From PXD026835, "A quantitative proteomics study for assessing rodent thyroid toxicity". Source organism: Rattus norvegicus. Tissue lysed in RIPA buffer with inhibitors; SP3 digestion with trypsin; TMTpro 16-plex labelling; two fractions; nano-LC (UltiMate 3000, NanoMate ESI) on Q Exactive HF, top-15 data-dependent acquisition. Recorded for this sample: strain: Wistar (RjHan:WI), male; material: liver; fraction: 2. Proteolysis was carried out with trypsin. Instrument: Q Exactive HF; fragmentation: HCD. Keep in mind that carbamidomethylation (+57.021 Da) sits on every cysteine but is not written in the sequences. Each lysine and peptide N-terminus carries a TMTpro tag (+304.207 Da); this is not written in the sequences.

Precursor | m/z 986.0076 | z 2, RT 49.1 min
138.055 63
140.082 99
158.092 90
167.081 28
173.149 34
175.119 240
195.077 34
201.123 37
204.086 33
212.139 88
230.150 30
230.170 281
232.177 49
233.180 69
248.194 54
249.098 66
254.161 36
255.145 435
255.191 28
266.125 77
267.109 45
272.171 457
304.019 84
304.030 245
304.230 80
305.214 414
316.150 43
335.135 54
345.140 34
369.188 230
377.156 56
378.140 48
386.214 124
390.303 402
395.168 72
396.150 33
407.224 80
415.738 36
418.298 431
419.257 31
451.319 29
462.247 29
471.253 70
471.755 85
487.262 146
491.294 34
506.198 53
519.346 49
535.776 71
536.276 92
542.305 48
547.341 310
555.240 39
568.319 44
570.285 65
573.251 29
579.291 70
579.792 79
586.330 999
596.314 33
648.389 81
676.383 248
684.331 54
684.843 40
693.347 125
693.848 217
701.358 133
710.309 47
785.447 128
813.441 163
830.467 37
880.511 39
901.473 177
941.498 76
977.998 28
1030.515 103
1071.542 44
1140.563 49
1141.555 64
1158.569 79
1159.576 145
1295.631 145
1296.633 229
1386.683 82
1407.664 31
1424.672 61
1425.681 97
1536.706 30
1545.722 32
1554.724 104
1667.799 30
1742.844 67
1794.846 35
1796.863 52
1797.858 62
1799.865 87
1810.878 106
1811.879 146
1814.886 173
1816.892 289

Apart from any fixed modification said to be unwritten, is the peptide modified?
No reportable modification.

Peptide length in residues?
14 residues long.

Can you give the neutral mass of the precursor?
The m/z less the proton mass (1.00728), all multiplied by 2, is 1970.001 Da.

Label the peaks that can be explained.
y1-NH3 at 158.092, y1 at 175.119, int SL at 201.123, int EH-H2O at 249.098, y2-H2O at 254.161, y2-NH3 at 255.145, int HQ at 266.125, int EH at 267.109, y2 at 272.171, whole tag at 305.214, int SLD at 316.150, int QES at 345.140, y3-NH3 at 369.188, int EHQ-H2O at 377.156, int EEH-H2O at 378.140, y3 at 386.214, a1 at 390.303, int EHQ at 395.168, int EEH at 396.150, b1 at 418.298, y4 at 487.262, a2 at 519.346, b2 at 547.341, y5-H2O at 568.319, b7-H2O++ at 570.285, b7++ at 579.291, y10++ at 579.792, y5 at 586.330, a3 at 648.389, b3 at 676.383, y6-NH3 at 684.331, b9++ at 693.347, y6 at 701.358, a4 at 785.447, b4 at 813.441, y8 at 901.473, b5 at 941.498, y9 at 1030.515, y10-NH3 at 1141.555, y10 at 1158.569, y11 at 1295.631, y11 isotope at 1296.633, y12 at 1424.672, y12 isotope at 1425.681

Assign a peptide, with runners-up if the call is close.
IEEHQESLDVTNPR [99%]